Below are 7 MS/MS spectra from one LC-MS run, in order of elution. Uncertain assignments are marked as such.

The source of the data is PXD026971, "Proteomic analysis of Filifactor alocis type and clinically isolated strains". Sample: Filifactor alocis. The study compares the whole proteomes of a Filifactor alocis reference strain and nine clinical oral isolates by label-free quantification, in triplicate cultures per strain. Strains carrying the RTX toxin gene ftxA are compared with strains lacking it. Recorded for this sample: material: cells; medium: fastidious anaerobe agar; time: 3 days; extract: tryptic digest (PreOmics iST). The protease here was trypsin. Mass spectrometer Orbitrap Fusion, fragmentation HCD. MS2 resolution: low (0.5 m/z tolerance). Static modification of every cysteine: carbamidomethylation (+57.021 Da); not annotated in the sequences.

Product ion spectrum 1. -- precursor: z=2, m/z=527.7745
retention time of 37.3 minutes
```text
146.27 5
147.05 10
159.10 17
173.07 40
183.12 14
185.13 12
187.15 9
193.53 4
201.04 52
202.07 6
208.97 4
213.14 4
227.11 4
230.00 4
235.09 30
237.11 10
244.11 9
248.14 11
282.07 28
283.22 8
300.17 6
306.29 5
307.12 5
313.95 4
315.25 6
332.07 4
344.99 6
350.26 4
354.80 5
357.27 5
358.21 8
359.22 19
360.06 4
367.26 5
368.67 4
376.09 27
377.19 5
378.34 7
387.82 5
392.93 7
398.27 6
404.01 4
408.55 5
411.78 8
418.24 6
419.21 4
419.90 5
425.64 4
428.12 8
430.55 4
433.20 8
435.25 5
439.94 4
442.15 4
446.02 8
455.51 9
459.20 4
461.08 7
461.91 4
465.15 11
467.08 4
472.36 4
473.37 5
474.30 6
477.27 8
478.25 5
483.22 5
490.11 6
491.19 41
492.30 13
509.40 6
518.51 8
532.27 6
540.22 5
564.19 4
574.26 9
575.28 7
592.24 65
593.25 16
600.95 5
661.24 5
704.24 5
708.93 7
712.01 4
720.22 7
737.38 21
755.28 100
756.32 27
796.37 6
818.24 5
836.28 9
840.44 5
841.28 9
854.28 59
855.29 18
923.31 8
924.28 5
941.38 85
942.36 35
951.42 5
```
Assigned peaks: 147.05 -> y1, 248.14 -> y2, 376.09 -> y3, 491.19 -> y4, 592.24 -> y5, 755.28 -> y6, 854.28 -> y7, 941.38 -> y8, 201.04 -> b2, 300.17 -> b3, 564.19 -> b5, 358.21 -> y3-H2O, 359.22 -> y3-NH3, 574.26 -> y5-H2O, 737.38 -> y6-H2O, 183.12 -> b2-H2O, 282.07 -> b3-H2O, 661.24 -> b6-H2O, 173.07 -> a2, 518.51 -> prec-H2O 2+, 360.06 -> y3-NH3 13C, 377.19 -> y3 13C, 492.30 -> y4 13C, 593.25 -> y5 13C, 756.32 -> y6 13C, 855.29 -> y7 13C, 942.36 -> y8 13C
Peptide matches:
1) ISVYTDQTK [0.99]

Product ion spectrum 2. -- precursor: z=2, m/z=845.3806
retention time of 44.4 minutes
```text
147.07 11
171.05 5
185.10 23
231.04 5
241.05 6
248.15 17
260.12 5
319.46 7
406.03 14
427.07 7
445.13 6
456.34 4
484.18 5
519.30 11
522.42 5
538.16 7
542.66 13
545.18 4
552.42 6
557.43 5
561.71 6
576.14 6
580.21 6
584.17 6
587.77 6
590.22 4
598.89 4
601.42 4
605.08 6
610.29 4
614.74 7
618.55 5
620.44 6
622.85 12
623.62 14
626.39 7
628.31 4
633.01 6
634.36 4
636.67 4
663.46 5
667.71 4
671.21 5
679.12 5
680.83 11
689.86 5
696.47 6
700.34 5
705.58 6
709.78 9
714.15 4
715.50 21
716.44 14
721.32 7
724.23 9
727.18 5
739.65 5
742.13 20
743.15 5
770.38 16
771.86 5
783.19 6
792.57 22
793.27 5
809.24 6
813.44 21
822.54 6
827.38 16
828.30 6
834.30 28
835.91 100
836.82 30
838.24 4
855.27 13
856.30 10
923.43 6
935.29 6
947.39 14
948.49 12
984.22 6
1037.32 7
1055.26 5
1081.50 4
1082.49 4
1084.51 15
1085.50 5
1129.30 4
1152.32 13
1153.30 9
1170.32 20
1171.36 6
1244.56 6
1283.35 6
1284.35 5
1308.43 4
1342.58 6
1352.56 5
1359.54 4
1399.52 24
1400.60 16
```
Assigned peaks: 147.07 -> y1, 248.15 -> y2, 406.03 -> y4, 519.30 -> y5, 634.36 -> y6, 834.30 -> y8, 947.39 -> y9, 1084.51 -> y10, 542.66 -> y10 2+, 1244.56 -> y11, 622.85 -> y11 2+, 1359.54 -> y12, 445.13 -> b4, 605.08 -> b5, 742.13 -> b6, 855.27 -> b7, 984.22 -> b8, 1055.26 -> b9, 1170.32 -> b10, 1283.35 -> b11, 241.05 -> b2-H2O, 427.07 -> b4-H2O, 724.23 -> b6-H2O, 1037.32 -> b9-H2O, 1152.32 -> b10-H2O, 714.15 -> a6, 835.91 -> prec-H2O 2+, 743.15 -> b6 13C, 1085.50 -> y10 13C, 1153.30 -> b10-H2O 13C, 1171.36 -> b10 13C, 1284.35 -> b11 13C
Peptide matches:
1) EEADCHIEADISATK isolated at M+1 [0.99]

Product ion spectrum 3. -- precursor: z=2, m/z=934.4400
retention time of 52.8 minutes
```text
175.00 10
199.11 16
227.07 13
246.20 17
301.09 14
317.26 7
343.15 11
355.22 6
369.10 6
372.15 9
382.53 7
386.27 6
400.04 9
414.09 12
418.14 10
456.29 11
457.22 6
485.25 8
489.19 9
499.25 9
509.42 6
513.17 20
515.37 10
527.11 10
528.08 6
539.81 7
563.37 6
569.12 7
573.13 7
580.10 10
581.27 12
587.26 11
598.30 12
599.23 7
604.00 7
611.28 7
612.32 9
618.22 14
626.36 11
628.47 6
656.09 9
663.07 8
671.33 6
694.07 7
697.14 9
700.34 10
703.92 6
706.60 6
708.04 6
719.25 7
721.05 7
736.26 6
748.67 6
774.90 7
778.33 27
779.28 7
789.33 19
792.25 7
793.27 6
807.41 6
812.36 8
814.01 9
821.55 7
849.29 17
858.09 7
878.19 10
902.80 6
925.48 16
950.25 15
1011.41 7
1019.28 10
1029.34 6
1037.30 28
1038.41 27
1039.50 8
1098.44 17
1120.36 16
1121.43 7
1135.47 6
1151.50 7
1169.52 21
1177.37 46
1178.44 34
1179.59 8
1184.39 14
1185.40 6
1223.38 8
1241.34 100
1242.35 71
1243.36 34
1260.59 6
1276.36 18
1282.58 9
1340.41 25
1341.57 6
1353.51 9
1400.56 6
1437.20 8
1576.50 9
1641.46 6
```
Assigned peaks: 175.00 -> y1, 246.20 -> y2, 317.26 -> y3, 418.14 -> y4, 489.19 -> y5, 618.22 -> y6, 778.33 -> y7, 849.29 -> y8, 950.25 -> y9, 1037.30 -> y10, 1184.39 -> y11, 1241.34 -> y12, 1340.41 -> y13, 792.25 -> y16 2+, 227.07 -> b2, 456.29 -> b5, 527.11 -> b6, 626.36 -> b7, 400.04 -> y4-H2O, 1019.28 -> y10-H2O, 1223.38 -> y12-H2O, 612.32 -> y12-H2O 2+, 812.36 -> b9-H2O, 199.11 -> a2, 499.25 -> a6, 598.30 -> a7, 779.28 -> y7 13C, 1185.40 -> y11 13C, 1242.35 -> y12 13C, 1341.57 -> y13 13C
Peptide matches:
1) ILGGDAVGM(ox)STACEATAAR isolated at M+1 [0.99]

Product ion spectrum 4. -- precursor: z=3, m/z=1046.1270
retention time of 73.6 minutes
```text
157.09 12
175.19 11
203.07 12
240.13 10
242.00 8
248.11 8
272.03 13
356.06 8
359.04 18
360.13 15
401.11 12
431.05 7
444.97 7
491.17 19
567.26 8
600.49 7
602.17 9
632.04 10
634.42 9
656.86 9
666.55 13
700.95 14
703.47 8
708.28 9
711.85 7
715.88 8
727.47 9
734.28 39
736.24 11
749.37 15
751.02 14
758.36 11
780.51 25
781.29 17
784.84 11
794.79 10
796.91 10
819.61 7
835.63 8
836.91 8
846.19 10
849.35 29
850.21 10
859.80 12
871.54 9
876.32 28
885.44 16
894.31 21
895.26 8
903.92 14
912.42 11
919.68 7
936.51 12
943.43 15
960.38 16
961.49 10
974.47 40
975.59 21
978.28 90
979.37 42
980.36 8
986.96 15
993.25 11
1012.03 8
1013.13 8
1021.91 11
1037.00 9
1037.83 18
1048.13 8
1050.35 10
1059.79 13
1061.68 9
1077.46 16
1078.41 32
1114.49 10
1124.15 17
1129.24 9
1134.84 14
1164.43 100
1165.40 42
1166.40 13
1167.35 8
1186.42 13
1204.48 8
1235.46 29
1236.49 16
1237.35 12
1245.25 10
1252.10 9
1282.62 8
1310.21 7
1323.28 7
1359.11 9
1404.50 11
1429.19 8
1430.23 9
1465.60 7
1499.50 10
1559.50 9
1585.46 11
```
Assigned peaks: 248.11 -> y2, 491.17 -> y4, 734.28 -> y7, 849.35 -> y8, 978.28 -> y9, 1077.46 -> y10, 1164.43 -> y11, 1235.46 -> y12, 203.07 -> b2, 912.42 -> b8, 1559.50 -> b13, 836.91 -> b14 2+, 1323.28 -> b24 2+, 960.38 -> y9-H2O, 272.03 -> b3-H2O, 885.44 -> b15-H2O 2+, 359.04 -> b4-H2O or y3-H2O, 894.31 -> b15 2+ or b8-H2O, 850.21 -> y8 13C, 961.49 -> y9-H2O 13C, 979.37 -> y9 13C, 1165.40 -> y11 13C, 1236.49 -> y12 13C
Peptide matches:
1) TTSSEEYNSHYEMIDLASVEDGSVNETK isolated at M+1 [0.90]

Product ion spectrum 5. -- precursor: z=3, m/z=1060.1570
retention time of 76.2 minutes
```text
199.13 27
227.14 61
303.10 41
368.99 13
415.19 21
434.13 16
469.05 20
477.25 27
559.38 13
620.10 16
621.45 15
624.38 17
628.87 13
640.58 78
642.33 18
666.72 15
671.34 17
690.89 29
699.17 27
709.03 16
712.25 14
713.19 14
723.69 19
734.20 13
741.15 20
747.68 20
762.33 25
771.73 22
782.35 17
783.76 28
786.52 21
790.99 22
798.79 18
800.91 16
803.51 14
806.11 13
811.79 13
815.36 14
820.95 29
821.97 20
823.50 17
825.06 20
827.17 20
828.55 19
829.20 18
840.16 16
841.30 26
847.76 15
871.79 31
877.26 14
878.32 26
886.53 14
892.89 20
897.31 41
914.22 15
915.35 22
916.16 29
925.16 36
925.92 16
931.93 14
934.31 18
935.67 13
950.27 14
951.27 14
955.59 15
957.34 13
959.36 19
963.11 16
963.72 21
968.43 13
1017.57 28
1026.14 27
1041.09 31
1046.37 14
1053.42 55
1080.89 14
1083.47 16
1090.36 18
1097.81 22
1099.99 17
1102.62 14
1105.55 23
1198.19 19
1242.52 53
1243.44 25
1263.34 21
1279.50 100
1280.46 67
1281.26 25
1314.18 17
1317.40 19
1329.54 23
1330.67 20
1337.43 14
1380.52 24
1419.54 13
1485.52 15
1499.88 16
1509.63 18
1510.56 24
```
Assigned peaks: 303.10 -> y2, 434.13 -> y3, 782.35 -> y6, 897.31 -> y7, 1053.42 -> y9, 1279.50 -> y11, 640.58 -> y11 2+, 1380.52 -> y12, 690.89 -> y12 2+, 1509.63 -> y13, 811.79 -> y14 2+, 925.16 -> y16 2+, 968.43 -> y17 2+, 1046.37 -> y19 2+, 957.34 -> b9, 1242.52 -> b12, 1329.54 -> b13, 712.25 -> b7-NH3, 415.19 -> b4 or b8 2+, 1243.44 -> b12 13C, 1280.46 -> y11 13C, 1330.67 -> b13 13C
Peptide matches:
1) AEDVEGKVEEGVSPEIETPEGVDNSFMQR isolated at M+1 [0.99]

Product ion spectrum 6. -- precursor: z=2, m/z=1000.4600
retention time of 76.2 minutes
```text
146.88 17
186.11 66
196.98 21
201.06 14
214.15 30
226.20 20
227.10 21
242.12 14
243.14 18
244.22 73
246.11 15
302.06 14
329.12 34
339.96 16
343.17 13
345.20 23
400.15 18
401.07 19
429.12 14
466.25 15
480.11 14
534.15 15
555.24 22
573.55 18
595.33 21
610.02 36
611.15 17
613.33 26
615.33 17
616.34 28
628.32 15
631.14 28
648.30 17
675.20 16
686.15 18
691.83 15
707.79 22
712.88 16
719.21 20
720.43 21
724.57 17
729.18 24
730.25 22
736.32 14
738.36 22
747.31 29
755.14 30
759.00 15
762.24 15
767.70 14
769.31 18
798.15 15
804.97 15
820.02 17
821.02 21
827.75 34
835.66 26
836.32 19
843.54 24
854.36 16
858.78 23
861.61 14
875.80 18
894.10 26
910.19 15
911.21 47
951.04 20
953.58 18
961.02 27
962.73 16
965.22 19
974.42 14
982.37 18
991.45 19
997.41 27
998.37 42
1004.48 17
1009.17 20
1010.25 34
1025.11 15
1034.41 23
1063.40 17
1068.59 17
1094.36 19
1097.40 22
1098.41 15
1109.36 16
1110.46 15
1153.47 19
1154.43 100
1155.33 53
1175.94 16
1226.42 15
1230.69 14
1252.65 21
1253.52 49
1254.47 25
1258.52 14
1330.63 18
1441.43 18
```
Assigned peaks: 244.22 -> y2, 998.37 -> y8, 1097.40 -> y9, 1154.43 -> y10, 1253.52 -> y11, 836.32 -> y15 2+, 894.10 -> y16 2+, 214.15 -> b2, 329.12 -> b3, 400.15 -> b4, 648.30 -> b6, 747.31 -> b7, 227.10 -> y2-NH3, 196.98 -> b2-NH3, 1258.52 -> b12-H2O, 186.11 -> a2, 991.45 -> prec-H2O 2+, 1098.41 -> y9 13C, 1155.33 -> y10 13C, 1254.47 -> y11 13C
Peptide matches:
1) NVDATFVVGVNCN(deam)SYDPK [0.55]
2) NVDATFVVGVN(deam)CNSYDPK [0.15]

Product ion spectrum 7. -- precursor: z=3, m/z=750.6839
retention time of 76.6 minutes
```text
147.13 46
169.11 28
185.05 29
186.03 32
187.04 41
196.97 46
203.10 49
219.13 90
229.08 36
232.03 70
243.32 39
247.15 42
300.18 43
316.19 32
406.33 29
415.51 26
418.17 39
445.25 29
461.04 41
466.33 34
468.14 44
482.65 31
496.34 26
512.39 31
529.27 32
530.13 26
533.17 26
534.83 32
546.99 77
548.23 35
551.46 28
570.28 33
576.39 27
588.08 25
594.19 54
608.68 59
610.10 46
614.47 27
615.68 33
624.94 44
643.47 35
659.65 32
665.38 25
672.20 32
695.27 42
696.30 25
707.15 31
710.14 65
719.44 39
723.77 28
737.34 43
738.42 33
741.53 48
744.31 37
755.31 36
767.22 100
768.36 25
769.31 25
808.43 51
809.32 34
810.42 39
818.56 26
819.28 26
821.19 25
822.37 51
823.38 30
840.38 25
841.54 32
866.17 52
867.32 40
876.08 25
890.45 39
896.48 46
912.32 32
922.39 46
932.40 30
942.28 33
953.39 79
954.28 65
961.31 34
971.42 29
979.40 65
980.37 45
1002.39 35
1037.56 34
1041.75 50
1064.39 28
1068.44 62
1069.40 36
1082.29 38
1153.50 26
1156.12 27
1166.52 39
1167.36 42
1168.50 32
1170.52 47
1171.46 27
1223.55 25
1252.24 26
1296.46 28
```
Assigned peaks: 232.03 -> y2, 418.17 -> y4, 710.14 -> y6, 767.22 -> y7, 1082.29 -> y10, 1296.46 -> y12, 1002.39 -> y18 2+, 840.38 -> b7, 1068.44 -> b9, 534.83 -> b9 2+, 219.13 -> a2, 533.17 -> y10-NH3 2+ or y10-H2O 2+, 953.39 -> b8 or y9, 744.31 -> prec-H2O 3+, 768.36 -> y7 13C, 1069.40 -> b9 13C
Peptide matches:
1) VFVDEHILDVEGEGYEADGR isolated at M+1 [0.99]